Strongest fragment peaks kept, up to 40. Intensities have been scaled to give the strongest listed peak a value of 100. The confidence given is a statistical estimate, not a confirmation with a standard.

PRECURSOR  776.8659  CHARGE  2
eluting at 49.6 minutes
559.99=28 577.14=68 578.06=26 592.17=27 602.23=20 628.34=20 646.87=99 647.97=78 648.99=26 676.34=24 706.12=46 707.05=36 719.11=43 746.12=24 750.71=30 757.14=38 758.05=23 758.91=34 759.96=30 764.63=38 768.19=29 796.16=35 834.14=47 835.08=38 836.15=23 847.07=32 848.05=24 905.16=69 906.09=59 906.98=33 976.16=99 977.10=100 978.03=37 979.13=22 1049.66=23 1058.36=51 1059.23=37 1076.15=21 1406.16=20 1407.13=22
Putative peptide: SDFQVAAQNC[Carbamidomethyl]WVK (99%)
Calculated monoisotopic mass: 1551.7140 Da | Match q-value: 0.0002
Annotated peaks: y8 = 976.16; y7 = 905.16; b5 = 577.14; y6 = 834.14; y5 = 706.12; b7 = 719.11; b8 = 847.07; b5-NH3 = 559.99; y4 = 592.17; b5 M+1 = 578.06; b12 = 1406.16; y10^2 = 602.23

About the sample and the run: Enzyme: trypsin. Fragmentation was carried out by CID. Fragment tolerance: 0.5 m/z.